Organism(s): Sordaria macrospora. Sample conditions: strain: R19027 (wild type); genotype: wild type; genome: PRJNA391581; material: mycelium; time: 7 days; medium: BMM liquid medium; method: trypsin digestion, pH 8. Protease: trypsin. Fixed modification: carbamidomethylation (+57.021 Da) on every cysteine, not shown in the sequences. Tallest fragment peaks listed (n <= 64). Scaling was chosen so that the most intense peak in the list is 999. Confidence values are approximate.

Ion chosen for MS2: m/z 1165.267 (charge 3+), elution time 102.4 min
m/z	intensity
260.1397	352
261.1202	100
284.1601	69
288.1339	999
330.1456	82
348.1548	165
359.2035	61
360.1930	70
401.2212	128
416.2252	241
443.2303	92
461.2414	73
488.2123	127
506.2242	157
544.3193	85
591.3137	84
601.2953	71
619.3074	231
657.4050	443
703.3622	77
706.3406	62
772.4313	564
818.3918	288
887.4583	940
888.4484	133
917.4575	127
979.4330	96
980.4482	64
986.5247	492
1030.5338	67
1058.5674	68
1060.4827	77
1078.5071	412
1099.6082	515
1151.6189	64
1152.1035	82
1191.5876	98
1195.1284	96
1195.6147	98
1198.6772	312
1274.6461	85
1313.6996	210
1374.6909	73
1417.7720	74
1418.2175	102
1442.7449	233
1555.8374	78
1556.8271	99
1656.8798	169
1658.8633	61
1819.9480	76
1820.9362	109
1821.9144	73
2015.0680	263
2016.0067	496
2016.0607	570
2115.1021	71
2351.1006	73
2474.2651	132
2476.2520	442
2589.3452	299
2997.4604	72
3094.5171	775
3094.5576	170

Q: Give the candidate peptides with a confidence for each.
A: TWLPYSSALSSGEVPVYTLEDVLVN[Deamidated]DIKGPSR
Confidence: very strong

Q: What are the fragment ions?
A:
288.1339,b2
887.4583,y8
2016.0607,y18
772.4313,y7
1099.6082,y10
986.5247,y9
657.4050,y6
260.1397,a2
1198.6772,y11
416.2252,y4
1442.7449,y13
619.3074,int(PYSSAL)
1313.6996,y12
1656.8798,y15
348.1548,int(PYS)
506.2242,int(PYSSA)
401.2212,b3
1820.9362,y16 M+1
544.3193,y5
330.1456,int(PYS-H2O)
1555.8374,y14
703.3622,int(PVYTLE)
1819.9480,y16
461.2414,int(LPYS)
360.1930,int(PVY)
359.2035,y3

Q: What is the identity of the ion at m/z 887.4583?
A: mz=887.4583; ion=y8; description=the last 8 residues (NDIKGPSR), charge 1+

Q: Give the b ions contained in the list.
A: b2 and b3.

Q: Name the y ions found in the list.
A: y3, y4, y5, y6, y7, y8, y9, y10, y11, y12, y13, y14, y15, y16 and y18.